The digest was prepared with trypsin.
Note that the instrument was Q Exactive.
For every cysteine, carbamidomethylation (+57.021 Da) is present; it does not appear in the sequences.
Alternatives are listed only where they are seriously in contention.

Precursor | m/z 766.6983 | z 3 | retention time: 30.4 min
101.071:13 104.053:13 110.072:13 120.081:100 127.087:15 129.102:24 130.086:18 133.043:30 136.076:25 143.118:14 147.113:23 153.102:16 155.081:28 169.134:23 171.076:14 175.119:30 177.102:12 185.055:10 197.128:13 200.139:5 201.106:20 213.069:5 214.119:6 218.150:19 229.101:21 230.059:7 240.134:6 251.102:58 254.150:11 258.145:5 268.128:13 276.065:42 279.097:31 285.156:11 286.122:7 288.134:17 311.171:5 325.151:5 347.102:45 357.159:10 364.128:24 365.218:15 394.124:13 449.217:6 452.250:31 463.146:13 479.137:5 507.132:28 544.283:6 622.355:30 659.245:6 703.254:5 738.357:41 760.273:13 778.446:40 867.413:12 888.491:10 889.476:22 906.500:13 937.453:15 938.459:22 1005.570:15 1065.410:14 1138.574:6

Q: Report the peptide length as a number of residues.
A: Length: 22 residues.

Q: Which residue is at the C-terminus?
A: Lysine [K].

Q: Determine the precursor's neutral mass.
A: Neutral mass: 2297.073 Da; formula: (m/z − 1.00728) × 3.

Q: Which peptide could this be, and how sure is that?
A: {"CDACPVGFTGPMVQGVGISFAK": 0.99}

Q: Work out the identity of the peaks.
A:
120.081 → F immonium
347.102 → b3
276.065 → b2
778.446 → y8
452.250 → y4
133.043 → a1
622.355 → y6
507.132 → b4
155.081 → int. GP
129.102 → y1-H2O
169.134 → int. PV-CO
147.113 → y1
889.476 → y9-NH3
229.101 → int. PM
201.106 → int. PM-CO
218.150 → y2
130.086 → y1-NH3
365.218 → y3
1005.570 → y10
127.087 → int. GP-CO
1065.410 → b10
906.500 → y9
760.273 → b7
104.053 → M immonium
197.128 → int. PV
101.071 → Q immonium
285.156 → int. VQG
254.150 → int. PVG
357.159 → int. CPV
888.491 → y9-H2O
286.122 → int. GPM
214.119 → int. GVG
240.134 → int. GIS-H2O
200.139 → y2-H2O
258.145 → int. GIS
703.254 → b6
479.137 → a4